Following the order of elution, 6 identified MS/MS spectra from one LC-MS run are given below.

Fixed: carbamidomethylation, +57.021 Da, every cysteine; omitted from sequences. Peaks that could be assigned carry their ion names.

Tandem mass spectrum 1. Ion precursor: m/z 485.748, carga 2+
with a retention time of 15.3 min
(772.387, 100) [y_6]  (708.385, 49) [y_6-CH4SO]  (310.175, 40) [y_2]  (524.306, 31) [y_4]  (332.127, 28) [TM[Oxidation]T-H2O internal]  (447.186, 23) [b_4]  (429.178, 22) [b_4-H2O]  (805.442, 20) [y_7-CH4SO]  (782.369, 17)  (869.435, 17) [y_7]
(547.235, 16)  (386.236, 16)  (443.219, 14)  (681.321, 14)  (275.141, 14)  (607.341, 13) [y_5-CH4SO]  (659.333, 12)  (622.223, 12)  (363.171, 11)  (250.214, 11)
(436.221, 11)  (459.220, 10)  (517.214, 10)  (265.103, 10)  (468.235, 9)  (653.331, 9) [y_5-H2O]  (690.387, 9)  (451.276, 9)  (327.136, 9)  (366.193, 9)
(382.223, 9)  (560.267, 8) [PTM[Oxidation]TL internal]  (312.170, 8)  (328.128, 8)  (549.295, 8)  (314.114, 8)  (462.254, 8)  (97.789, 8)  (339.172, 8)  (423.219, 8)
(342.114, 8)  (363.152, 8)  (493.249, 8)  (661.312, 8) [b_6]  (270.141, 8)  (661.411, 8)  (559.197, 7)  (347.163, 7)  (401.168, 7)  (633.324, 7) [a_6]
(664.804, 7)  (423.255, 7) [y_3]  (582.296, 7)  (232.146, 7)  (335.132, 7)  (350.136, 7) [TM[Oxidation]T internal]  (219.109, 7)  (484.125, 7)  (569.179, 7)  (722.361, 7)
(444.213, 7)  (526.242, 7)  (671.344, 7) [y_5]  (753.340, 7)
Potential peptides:
  TPTM[Oxidation]TLYK | 0.99

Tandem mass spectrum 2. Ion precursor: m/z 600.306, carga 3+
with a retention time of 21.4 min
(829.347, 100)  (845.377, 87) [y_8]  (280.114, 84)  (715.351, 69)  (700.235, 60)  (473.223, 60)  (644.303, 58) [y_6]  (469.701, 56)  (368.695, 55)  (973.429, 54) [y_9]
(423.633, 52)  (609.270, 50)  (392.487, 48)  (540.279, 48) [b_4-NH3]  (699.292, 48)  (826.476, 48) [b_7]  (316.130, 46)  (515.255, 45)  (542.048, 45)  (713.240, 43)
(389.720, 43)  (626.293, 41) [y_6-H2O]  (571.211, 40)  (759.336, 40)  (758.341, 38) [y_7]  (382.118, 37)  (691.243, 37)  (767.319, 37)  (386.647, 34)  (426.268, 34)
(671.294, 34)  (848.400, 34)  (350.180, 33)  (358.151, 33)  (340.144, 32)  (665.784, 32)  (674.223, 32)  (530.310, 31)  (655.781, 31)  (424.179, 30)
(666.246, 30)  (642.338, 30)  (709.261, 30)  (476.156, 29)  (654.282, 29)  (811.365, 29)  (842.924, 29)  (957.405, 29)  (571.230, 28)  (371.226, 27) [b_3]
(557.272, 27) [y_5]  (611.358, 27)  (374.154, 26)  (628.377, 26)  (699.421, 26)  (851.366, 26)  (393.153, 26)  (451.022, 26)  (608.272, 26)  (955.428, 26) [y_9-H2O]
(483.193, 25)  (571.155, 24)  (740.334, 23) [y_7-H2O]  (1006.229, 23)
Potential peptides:
  LKEWVAVQSNSGDHTK | 0.90

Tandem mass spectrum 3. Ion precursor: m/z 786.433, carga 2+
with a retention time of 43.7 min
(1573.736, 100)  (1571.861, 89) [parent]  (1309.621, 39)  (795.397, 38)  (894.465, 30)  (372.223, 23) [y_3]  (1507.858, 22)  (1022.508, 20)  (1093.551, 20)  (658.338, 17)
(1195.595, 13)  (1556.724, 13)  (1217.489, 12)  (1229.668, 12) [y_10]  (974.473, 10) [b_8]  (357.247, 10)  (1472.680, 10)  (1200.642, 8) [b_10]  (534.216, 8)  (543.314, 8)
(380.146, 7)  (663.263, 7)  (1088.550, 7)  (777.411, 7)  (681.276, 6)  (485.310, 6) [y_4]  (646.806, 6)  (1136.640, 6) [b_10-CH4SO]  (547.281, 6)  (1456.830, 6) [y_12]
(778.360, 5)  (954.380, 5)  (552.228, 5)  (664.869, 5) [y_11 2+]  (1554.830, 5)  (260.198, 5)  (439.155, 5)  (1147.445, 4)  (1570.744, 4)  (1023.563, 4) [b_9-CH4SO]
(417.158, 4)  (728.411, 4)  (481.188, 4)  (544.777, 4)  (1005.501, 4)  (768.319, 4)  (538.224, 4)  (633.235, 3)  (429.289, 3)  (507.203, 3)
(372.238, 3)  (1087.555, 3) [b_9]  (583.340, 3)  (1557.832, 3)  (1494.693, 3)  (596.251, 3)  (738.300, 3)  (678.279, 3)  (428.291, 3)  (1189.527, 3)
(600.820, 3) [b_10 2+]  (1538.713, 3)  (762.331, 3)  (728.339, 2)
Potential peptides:
  DKVHFM[Oxidation]TVLLPQK | 0.90

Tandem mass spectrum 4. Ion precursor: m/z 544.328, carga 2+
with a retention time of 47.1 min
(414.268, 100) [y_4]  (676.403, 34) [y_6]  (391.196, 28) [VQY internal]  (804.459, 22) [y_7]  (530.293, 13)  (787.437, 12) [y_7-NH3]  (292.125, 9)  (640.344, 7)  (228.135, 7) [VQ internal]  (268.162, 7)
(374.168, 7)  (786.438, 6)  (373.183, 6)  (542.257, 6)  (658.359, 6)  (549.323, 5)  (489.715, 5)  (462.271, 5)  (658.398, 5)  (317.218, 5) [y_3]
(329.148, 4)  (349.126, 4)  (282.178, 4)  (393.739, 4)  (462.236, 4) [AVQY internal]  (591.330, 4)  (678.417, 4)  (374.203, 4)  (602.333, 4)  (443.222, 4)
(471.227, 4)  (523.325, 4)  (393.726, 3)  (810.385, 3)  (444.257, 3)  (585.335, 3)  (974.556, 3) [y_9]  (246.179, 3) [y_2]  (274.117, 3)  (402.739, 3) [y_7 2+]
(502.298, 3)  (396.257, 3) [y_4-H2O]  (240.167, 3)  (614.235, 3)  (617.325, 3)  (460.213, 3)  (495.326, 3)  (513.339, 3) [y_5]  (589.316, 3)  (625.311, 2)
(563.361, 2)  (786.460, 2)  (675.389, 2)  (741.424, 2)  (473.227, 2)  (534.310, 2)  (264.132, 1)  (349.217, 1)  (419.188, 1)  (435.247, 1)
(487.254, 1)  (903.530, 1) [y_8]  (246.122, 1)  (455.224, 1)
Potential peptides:
  LAVQYVPAVK | 0.99

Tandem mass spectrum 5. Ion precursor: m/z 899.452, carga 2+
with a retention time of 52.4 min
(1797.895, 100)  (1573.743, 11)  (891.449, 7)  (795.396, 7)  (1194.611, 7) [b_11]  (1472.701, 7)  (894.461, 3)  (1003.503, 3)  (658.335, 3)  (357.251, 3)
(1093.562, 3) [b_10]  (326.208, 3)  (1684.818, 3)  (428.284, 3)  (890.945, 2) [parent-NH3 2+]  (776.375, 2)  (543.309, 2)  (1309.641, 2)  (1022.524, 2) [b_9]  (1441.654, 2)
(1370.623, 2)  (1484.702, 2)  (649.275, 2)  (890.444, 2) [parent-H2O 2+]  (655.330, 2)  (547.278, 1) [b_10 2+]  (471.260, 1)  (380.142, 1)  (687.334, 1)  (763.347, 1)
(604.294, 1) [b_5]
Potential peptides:
  HYFGVSAFLATGGDVTR | 0.90

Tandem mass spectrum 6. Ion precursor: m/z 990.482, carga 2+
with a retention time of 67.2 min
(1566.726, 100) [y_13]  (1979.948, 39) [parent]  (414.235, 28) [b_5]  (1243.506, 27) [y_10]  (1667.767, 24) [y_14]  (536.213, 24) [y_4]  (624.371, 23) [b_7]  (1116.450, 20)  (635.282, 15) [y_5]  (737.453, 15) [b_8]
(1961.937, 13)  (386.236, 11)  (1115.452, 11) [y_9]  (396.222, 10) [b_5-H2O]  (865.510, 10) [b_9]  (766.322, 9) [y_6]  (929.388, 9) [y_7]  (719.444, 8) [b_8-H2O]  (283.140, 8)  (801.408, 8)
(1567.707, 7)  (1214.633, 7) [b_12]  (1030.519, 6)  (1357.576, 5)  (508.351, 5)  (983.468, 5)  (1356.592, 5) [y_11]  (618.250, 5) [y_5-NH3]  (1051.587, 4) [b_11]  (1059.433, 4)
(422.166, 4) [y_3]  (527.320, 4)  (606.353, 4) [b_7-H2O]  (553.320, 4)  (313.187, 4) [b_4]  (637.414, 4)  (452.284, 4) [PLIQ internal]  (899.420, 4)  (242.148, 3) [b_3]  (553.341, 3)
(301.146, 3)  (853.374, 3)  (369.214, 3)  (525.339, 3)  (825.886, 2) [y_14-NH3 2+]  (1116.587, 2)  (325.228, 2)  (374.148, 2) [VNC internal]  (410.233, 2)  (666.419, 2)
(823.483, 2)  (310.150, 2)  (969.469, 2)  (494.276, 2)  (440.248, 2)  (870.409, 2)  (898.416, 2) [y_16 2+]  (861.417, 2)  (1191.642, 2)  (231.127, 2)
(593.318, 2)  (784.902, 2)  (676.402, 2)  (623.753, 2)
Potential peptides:
  AIGATPLIQGEYMVNCDK | 0.99

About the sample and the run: enzyme=trypsin. Acquisition instrument: timsTOF Pro.